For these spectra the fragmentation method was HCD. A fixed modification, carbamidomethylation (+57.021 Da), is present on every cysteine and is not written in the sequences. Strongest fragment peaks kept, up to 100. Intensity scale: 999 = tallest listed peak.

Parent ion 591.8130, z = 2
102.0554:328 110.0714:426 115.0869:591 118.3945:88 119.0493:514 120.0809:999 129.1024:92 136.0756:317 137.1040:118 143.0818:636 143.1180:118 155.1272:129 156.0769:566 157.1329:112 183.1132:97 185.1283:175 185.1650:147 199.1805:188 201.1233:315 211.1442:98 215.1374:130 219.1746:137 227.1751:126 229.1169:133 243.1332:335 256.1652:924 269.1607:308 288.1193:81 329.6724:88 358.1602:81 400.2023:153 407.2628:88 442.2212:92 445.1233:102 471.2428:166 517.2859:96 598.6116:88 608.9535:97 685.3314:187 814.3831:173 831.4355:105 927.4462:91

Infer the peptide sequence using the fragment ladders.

Precursor record: m/z 591.8130 | charge 2+ | neutral mass 1181.611 Da.

For the y series, read from the C-terminus and start from water plus a proton (19.018):
y1 156.0769: +137.0591 = H
y2 269.1607: +113.0838 = L/I
y3 400.2023: +131.0416 = M
y4 471.2428: +71.0405 = A
y6 685.3314: +214.0886 = maybe D + V; order not shown
y7 814.3831: +129.0517 = E
Subtract the last y ion from the whole peptide (MH+): 368.24 = a gap, not read here

The b series is read from the N-terminus and starts from a proton (1.007):
b? 143.0818: +142.0745 = maybe A + A
b? 256.1652: +113.0834 = L/I

Across the two ladders, b 256.1652 to the complement of y 814.3831: 113.08 = L/I

Partial sequence: <142.0745>LLE<214.0886>AMLH. Read L as L or I.

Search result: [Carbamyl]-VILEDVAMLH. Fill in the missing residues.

[Carbamyl]-V weighs 142.074, for the gap of 142.0745.
DV weighs 214.095, for the gap of 214.0886.
Total: 1181.611 Da calculated, 1181.611 Da from the precursor.

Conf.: 0.99
Matched peaks:
| m/z | ion |
|---|---|
| 102.0554 | E immonium |
| 110.0714 | H immonium |
| 115.0869 | a1 |
| 143.0818 | b1 |
| 156.0769 | y1 |
| 199.1805 | internal-IL-CO |
| 215.1374 | internal-LE-CO |
| 227.1751 | internal-IL |
| 243.1332 | internal-LE |
| 256.1652 | b2 |
| 269.1607 | y2 |
| 358.1602 | internal-LED |
| 400.2023 | y3 |
| 471.2428 | y4 |
| 685.3314 | y6 |
| 814.3831 | y7 |